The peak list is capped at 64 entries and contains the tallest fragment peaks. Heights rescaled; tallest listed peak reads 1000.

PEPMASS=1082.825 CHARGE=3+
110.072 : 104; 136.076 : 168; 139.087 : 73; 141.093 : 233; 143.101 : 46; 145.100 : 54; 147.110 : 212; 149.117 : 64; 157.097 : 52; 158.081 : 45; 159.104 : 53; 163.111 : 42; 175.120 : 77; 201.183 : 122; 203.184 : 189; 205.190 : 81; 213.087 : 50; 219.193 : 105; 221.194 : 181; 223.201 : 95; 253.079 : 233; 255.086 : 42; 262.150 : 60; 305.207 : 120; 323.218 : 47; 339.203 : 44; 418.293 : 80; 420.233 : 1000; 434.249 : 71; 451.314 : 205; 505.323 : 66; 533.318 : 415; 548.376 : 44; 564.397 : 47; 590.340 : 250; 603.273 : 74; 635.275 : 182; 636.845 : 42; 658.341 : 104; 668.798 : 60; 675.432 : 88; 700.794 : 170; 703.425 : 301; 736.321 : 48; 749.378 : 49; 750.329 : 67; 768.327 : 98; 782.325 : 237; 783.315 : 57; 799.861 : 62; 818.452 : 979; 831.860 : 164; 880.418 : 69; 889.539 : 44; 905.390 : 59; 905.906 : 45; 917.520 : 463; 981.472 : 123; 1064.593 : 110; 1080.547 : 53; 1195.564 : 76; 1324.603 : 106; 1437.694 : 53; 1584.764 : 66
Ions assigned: imm(H) 110.072 | imm(Y) 136.076 | y1 175.120 | y2 262.150 | b1 434.249 | b8^2+ 635.275 | b3 658.341 | b9^2+ 700.794 | y7 749.378 | b10^2+ 782.325 | b11^2+ 831.860 | y8 880.418 | b12^2+ 905.390 | y9 981.472 | y10 1080.547 | y11 1195.564 | y12 1324.603 | y13 1437.694 | y14 1584.764
Best candidate: (+304.21)-ESHPHDM(+15.99)N(+0.98)MYVFIEDVTMTSGIESR 70%; alternatively (+304.21)-ESHP(+15.99)HDMN(+0.98)MYVFIEDVTMTSGIESR 15%
Protein: C-type lectin (C7M84_000901, A0A3R7QW14); Organism: Penaeus vannamei; Observed mass: 3245.453 Da

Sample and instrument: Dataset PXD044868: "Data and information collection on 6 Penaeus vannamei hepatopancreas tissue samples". The analysed material came from Penaeus vannamei. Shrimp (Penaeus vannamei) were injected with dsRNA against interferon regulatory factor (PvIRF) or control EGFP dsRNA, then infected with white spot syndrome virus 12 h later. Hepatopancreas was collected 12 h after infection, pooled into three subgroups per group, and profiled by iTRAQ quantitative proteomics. Sample details: material: hepatopancreas; treatment: white spot syndrome virus infection; time: 12 h post infection. The protease here was trypsin. Acquisition was done on Q Exactive HF.